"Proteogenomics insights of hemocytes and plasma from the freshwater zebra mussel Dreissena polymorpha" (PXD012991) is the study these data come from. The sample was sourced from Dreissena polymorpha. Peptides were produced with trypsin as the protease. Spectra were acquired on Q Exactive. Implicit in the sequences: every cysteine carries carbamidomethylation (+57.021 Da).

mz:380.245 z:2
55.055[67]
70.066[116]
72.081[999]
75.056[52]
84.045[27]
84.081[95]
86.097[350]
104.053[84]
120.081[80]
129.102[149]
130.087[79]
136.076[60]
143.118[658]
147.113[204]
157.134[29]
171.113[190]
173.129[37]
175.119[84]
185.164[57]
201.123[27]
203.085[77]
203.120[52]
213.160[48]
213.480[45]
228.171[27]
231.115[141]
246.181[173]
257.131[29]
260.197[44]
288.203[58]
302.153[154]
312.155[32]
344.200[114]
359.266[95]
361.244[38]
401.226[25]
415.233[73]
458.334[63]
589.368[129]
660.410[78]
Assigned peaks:
| m/z | ion |
|---|---|
| 147.113 | y1 +K |
| 246.181 | y2 +V |
| 359.266 | y3 +I |
| 458.334 | y4 +V |
| 589.368 | y5 +M |
| 660.410 | y6 +A |
| 171.113 | b2 +VA |
| 302.153 | b3 +M |
| 401.226 | b4 +V |
| 129.102 | y1-H2O |
| 130.087 | y1-NH3 |
| 228.171 | y2-H2O |
| 143.118 | a2 |
| 185.164 | internal VI-CO |
| 203.085 | internal AM |
| 203.120 | internal MV-CO |
| 213.160 | internal VI |
| 231.115 | internal MV |
| 344.200 | internal MVI |
| 72.081 | imm. V |
| 84.081 | imm. K-NH3 |
| 86.097 | imm. L/I |
| 104.053 | imm. M |
Suggested sequence: VAMVIVK, probability 99%
Elemental formula: C35H66N8O8S
Calculated mass: 758.4724 Da
Intensity explained: 82%
Bonds covered: 6 of 6
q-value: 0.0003
Source protein: Piwi (DPMN_150059, A0A9D4J1P3)
Residues: 803-809
Precursor neutral mass: 758.475 Da
Residues whose order the peaks leave open: none